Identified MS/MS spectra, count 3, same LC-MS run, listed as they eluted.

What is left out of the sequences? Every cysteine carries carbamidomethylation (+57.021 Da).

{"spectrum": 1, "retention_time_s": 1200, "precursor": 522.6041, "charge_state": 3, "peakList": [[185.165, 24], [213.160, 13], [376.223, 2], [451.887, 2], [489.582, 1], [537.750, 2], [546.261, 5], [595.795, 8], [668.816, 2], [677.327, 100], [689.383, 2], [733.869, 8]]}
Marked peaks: y11++ at 677.327 | a2 at 185.165 | b2 at 213.160 | y12++ at 733.869 | y10++ at 595.795 | y9++ at 546.261 | y6 at 689.383 | y11+++ at 451.887 | y11-NH3++ at 668.816 | y9-NH3++ at 537.750 | b3 at 376.223 | y12+++ at 489.582
Suggested sequence: VIYVQNCPETSKK
Confidence in the match: 0.90
Error: -0.9 ppm; Cleavages seen: 5 of 12; Measured neutral mass: 1564.790 Da; Order not fixed by the main ion series: Q5-C7, P8-K13

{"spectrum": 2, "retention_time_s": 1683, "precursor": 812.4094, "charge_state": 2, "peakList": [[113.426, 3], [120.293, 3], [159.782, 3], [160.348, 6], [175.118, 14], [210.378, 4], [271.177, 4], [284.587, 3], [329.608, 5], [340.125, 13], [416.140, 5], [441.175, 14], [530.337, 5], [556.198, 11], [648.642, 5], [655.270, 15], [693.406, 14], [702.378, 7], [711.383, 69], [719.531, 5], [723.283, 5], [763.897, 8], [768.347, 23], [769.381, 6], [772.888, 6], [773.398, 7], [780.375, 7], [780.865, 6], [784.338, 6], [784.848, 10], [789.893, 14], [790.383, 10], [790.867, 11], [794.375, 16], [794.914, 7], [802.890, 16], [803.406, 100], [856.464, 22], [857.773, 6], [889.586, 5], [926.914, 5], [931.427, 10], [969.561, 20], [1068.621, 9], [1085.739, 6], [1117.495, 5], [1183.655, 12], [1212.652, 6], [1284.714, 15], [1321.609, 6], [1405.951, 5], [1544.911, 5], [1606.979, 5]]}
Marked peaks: prec-H2O++ at 803.406 | y11++ at 711.383 | b7 at 768.347 | y6 at 856.464 | y7 at 969.561 | y10 at 1284.714 | b6 at 655.270 | y1 at 175.118 | b4 at 441.175 | y5 at 693.406 | b3 at 340.125 | y9 at 1183.655 | b5 at 556.198 | b8 at 931.427 | y8 at 1068.621 | y11-H2O++ at 702.378 | b11 at 1321.609 | y4 at 530.337
Suggested sequence: SDHTDVLYYNIKR
Confidence in the match: 0.99
Error: -0.6 ppm; Cleavages seen: 10 of 12; Measured neutral mass: 1622.804 Da; Order not fixed by the main ion series: S1-D2, N10-I11

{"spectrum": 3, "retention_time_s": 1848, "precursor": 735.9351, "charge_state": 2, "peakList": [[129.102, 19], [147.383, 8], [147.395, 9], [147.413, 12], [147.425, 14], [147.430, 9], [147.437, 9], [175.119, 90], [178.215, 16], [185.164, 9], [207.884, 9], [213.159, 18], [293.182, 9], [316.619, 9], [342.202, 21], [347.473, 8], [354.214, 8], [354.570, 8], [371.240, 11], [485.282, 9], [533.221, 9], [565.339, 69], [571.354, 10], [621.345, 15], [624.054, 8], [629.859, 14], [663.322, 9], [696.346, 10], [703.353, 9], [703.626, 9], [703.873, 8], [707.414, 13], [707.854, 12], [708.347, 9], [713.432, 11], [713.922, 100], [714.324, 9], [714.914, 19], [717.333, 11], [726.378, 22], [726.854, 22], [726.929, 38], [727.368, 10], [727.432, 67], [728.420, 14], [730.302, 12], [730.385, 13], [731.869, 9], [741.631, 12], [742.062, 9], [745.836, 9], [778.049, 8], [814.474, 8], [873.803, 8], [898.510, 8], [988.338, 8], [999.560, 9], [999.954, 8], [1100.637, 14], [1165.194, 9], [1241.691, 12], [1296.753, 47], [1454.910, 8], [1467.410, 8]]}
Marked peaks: y1 at 175.119 | y10++ at 565.339 | prec-H2O++ iso1 at 727.432 | b12 at 1296.753 | prec-H2O++ at 726.929 | b3 at 342.202 | b2 at 213.159 | y11-NH3++ at 621.345 | y11++ at 629.859 | b10 at 1100.637 | y11-NH3 at 1241.691 | y3 at 371.240 | y5 at 571.354 | a2 at 185.164 | y9-NH3 at 999.560 | y8-NH3 at 898.510 | y3-NH3 at 354.214
Suggested sequence: LVELTTSRVTPVR
Confidence in the match: 0.99
Error: -0.6 ppm; Cleavages seen: 5 of 12; Measured neutral mass: 1469.856 Da; Order not fixed by the main ion series: L1-V2, L4-R8, V9-T10, P11-V12

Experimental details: The sample: run type: standard. Fragmented using HCD. Origin: chemical peptide synthesis.